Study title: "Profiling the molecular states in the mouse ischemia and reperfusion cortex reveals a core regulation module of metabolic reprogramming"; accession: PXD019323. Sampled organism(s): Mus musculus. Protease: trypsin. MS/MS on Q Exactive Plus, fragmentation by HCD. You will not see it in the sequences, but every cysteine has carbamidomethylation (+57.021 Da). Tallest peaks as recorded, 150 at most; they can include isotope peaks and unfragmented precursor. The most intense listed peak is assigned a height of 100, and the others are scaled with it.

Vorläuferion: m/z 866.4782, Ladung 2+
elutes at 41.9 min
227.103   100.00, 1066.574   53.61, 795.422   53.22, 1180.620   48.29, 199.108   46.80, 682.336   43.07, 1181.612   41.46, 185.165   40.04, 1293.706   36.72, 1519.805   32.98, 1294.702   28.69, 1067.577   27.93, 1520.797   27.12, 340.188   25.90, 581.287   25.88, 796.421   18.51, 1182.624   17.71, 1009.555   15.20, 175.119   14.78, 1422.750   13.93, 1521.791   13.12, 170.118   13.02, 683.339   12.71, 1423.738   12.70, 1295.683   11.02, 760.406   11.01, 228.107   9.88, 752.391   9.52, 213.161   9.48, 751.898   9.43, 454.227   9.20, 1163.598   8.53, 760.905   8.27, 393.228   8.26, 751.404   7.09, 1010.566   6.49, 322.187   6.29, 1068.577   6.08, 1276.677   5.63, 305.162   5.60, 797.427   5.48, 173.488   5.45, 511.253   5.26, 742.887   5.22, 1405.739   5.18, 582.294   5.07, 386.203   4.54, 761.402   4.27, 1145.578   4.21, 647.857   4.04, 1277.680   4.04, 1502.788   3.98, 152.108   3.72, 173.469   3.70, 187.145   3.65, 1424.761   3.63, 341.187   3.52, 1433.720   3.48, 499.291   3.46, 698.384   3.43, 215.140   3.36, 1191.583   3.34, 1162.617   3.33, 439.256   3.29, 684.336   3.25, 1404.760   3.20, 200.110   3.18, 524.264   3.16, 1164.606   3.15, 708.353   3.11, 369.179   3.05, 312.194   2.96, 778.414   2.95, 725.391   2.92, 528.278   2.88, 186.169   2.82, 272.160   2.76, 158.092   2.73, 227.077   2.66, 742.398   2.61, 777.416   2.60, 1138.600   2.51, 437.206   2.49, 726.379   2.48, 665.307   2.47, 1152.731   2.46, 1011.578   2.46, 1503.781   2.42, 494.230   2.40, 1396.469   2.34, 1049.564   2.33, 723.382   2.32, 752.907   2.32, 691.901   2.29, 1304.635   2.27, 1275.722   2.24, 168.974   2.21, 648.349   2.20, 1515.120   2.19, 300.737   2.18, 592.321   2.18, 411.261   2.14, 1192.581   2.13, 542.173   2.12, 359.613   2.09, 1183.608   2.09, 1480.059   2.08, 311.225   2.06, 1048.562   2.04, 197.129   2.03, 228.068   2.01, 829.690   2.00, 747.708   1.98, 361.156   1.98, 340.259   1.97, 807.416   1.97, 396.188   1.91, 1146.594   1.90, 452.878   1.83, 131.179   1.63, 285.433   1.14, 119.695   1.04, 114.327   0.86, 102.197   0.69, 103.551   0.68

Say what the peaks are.
y1-NH3 158.09; y1 175.12; a2 185.17; a2 M+1 186.17; internal LT-CO 187.15; internal LT-H2O 197.13; internal PE-CO 199.11; internal PE-CO M+1 200.11; b2 213.16; internal LT 215.14; internal PE 227.10; internal PE M+1 228.11; internal GK[+86.0368] 272.16; y2-NH3 305.16; y2 322.19; internal IPE 340.19; internal TGMA 361.16; internal NGK[+86.0368] 386.20; y3 393.23; a4 411.26; b4 439.26; internal LNGK[+86.0368] 499.29; internal PELNG 511.25; y4 524.26; y5 581.29; y5 M+1 582.29; y6-NH3 665.31; y6 682.34; y6 M+1 683.34; internal PELNGK[+86.0368] 725.39; y13-H2O^2 751.40; y13-NH3^2 751.90; y13^2 760.41; y13^2 M+1 760.91; y13^2 M+2 761.40; y7-H2O 777.42; y7 795.42; y7 M+1 796.42; y7 M+2 797.43; y8 1009.56; y8 M+1 1010.57; y8 M+2 1011.58; y9-H2O 1048.56; y9-H2O M+1 1049.56; y9 1066.57; y9 M+1 1067.58; y9 M+2 1068.58; y10-H2O 1162.62; y10-NH3 1163.60; y10-NH3 M+1 1164.61; y10 1180.62; y11-NH3 1276.68; y11-NH3 M+1 1277.68; y11 1293.71; y11 M+1 1294.70; y12-NH3 1405.74; y12 1422.75; y13-NH3 1502.79; y13-NH3 M+1 1503.78; y13 1519.81; y13 M+1 1520.80; y13 M+2 1521.79

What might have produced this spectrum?
1) VIPELNGK[+86.0368]LTGMAFR, 90%

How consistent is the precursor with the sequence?
theoretical_mz=866.4767; error=+1.7 ppm.